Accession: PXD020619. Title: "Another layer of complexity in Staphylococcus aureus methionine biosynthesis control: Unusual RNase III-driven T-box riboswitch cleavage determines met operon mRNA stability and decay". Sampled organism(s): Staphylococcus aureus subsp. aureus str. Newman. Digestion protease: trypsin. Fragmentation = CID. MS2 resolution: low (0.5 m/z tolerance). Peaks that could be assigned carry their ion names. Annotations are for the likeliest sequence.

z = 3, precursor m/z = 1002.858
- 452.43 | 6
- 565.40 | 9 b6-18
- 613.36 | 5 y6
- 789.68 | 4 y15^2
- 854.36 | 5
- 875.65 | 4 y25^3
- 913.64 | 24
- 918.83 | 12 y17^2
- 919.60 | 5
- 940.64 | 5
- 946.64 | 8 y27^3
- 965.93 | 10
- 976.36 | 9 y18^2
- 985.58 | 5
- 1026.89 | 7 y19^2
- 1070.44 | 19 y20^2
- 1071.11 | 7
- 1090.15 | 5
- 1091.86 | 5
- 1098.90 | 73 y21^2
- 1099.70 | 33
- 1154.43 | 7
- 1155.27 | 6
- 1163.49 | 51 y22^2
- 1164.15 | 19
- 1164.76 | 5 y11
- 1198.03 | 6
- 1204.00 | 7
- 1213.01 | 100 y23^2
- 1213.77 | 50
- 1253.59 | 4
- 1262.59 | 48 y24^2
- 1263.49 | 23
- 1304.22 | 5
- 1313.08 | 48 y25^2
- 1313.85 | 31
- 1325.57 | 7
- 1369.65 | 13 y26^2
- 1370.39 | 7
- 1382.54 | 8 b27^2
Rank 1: IGVLTVVEGSTDEEAARDVAMHIAAINPK, probability 0.99
Modifications: none
Share of listed intensity explained: 60%
Cleavages seen: 15 of 28
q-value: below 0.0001
Protein: Elongation factor Ts (tsf, A6QGF7)
Location: 163-191
Neutral mass: 3005.552 Da
Stretches of unproven order: I1-G2, A15-D18, V19-I23, A24-N27, P28-K29